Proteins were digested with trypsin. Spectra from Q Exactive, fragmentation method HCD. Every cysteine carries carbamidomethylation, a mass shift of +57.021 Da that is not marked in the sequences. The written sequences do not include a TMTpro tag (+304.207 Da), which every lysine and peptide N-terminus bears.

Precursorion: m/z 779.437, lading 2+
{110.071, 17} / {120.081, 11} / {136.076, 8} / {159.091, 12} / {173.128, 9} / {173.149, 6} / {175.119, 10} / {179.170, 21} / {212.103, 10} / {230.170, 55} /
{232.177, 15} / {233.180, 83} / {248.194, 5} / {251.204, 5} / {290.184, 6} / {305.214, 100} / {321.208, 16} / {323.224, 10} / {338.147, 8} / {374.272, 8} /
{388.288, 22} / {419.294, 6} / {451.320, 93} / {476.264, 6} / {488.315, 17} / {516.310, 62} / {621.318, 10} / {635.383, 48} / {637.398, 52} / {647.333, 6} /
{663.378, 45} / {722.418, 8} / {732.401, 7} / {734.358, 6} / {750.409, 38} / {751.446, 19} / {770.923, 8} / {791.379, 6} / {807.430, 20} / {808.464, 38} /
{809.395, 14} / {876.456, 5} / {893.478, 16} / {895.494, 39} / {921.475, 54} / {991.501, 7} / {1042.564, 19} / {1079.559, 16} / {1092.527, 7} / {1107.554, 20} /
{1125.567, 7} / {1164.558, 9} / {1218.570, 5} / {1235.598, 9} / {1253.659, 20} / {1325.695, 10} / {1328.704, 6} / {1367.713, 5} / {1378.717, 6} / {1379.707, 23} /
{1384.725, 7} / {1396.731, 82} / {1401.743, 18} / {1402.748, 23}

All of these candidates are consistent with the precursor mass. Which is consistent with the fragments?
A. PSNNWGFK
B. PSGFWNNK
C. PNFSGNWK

Answer: C
Ion types: b and y; matched: 2 for A, 2 for B and 12 for C.

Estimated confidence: 0.99
Peaks accounted for: 120.081 -> F immonium, 159.091 -> W immonium, 305.214 -> whole tag, 374.272 -> a1, 451.320 -> y1, 488.315 -> a2, 516.310 -> b2, 635.383 -> a3, 637.398 -> y2, 663.378 -> b3, 722.418 -> a4, 732.401 -> b4-H2O, 750.409 -> b4, 751.446 -> y3, 770.923 -> p-NH3++, 807.430 -> b5, 808.464 -> y4, 893.478 -> a6, 895.494 -> y5, 921.475 -> b6, 1042.564 -> y6, 1079.559 -> a7, 1107.554 -> b7